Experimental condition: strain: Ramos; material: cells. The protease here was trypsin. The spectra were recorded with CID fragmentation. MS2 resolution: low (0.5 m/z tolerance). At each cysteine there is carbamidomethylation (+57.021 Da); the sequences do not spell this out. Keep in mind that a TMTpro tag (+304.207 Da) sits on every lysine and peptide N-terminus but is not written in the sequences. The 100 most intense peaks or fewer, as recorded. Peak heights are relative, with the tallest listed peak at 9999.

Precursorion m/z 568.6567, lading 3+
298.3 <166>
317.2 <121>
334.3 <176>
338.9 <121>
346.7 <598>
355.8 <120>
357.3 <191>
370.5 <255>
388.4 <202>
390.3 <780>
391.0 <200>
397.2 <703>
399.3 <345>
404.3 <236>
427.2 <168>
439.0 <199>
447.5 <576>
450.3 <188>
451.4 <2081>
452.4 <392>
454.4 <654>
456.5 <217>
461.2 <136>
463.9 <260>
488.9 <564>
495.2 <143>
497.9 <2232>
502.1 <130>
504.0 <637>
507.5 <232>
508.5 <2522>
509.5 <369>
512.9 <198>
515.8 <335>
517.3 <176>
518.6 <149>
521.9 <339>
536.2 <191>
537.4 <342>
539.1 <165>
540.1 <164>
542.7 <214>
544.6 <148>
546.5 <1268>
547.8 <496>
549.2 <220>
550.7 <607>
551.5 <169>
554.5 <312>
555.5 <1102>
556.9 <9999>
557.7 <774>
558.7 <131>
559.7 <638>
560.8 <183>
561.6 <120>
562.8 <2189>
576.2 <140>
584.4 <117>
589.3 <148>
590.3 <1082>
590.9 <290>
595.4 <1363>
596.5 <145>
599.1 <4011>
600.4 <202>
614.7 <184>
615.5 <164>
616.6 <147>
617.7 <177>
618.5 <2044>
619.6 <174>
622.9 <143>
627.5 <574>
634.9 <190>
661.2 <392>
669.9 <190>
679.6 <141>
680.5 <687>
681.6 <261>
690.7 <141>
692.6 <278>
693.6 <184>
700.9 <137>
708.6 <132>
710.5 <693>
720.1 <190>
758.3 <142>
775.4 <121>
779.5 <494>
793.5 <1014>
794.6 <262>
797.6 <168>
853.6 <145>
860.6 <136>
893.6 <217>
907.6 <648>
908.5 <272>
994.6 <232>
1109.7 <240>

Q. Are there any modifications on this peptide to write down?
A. No, none to report.

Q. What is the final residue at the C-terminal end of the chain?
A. Lysine, symbol K.

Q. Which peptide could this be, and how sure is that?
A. VFELNSDSGK
Estimated confidence: very strong, 99%
Other candidates: -

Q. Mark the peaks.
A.
ion	m/z
y5++	399.3
b1	404.3
y1	451.4
y1 isotope	452.4
b5++	454.4
y6++	456.5
b6++	497.9
y2	508.5
y2 isotope	509.5
b7-H2O++	546.5
b7++	555.5
precursor-H2O+++	562.8
b8-H2O++ or b8-NH3++	590.3
y3	595.4
y3 isotope	596.5
b8++	599.1
b9-H2O++	618.5
b9++	627.5
b3	680.5
b3 isotope	681.6
y4-H2O	692.6
y4	710.5
y5-H2O	779.5
b4	793.5
b4 isotope	794.6
y6-H2O	893.6
b5	907.6
b5 isotope	908.5
b6	994.6
b7	1109.7